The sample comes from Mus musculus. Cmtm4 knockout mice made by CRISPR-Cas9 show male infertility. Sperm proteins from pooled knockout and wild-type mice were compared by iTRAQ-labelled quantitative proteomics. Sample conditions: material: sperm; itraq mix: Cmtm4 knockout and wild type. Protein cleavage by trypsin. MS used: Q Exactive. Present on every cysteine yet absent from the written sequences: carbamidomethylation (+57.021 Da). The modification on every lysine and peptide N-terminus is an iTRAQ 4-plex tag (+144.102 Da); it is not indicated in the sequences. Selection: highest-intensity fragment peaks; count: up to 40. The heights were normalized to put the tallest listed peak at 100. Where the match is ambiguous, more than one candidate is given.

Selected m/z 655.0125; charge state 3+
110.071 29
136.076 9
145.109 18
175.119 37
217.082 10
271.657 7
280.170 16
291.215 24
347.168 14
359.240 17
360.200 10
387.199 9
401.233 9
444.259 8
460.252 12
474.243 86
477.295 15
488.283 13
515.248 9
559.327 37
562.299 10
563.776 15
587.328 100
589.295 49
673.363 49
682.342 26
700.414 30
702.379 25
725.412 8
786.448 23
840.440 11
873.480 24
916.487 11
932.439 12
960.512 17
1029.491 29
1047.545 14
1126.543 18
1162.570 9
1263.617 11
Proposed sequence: SQNIITDSSSLNAEAIR - secure
Intensity explained: 54%
Bond coverage: 13 of 16
From protein: Spectrin beta chain, non-erythrocytic 1 (Sptbn1, Q62261)
Residues: 1548-1564
Observed mass: 1962.016 Da
What each peak is:
110.071 29 ?
136.076 9 ?
145.109 18 cleaved tag
175.119 37 y(1)
217.082 10 internal TD
271.657 7 ?
280.170 16 ?
291.215 24 ?
347.168 14 ?
359.240 17 y(3)
360.200 10 b(2)
387.199 9 ?
401.233 9 ?
444.259 8 ?
460.252 12 ?
474.243 86 b(3)
477.295 15 ?
488.283 13 y(4)
515.248 9 ?
559.327 37 ?
562.299 10 ?
563.776 15 ?
587.328 100 b(4)
589.295 49 ?
673.363 49 y(6)
682.342 26 ?
700.414 30 b(5)
702.379 25 ?
725.412 8 ?
786.448 23 y(7)
840.440 11 ?
873.480 24 y(8)
916.487 11 b(7)
932.439 12 ?
960.512 17 y(9)
1029.491 29 ?
1047.545 14 y(10)
1126.543 18 ?
1162.570 9 y(11)
1263.617 11 y(12)